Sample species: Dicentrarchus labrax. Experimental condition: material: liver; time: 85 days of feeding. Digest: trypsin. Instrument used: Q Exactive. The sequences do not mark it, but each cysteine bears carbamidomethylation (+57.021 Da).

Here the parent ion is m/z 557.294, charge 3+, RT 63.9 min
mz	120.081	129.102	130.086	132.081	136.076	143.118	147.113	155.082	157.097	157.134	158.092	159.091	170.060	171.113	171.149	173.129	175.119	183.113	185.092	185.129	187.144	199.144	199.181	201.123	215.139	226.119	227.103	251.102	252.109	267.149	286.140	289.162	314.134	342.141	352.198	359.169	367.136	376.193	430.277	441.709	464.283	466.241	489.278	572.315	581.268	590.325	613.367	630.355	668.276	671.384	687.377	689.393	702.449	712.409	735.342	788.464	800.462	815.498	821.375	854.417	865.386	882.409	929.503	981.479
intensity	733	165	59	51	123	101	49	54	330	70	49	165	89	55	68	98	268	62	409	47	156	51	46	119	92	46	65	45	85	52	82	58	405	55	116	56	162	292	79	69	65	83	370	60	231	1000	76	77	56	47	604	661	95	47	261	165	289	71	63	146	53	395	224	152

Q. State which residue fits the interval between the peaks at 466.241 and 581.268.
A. The spacing comes out at 115.027. That corresponds to aspartate (D), residue mass 115.027.

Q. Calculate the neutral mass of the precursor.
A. Take the m/z, subtract 1.00728, multiply what remains by 3, and you get 1668.860 Da.

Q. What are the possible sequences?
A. TIHNDPGFVVTLSNR 0.99

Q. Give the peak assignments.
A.
mz,ion
120.081,imm F
155.082,int(PG)
158.092,y1-17
171.149,int(VV-28)
173.129,int(VT-28)
175.119,y1
183.113,int(VT-18)
187.144,a2
199.144,int(VV)
201.123,int(VT)
215.139,b2
252.109,int(HN)
289.162,y2
352.198,b3
359.169,y3-17
367.136,int(HND)
376.193,y3
441.709,b8^2
466.241,b4
489.278,y4
572.315,y5-18
581.268,b5
590.325,y5
671.384,y6-18
689.393,y6
735.342,b7
788.464,y7
854.417,a8
865.386,b8-17
882.409,b8
981.479,b9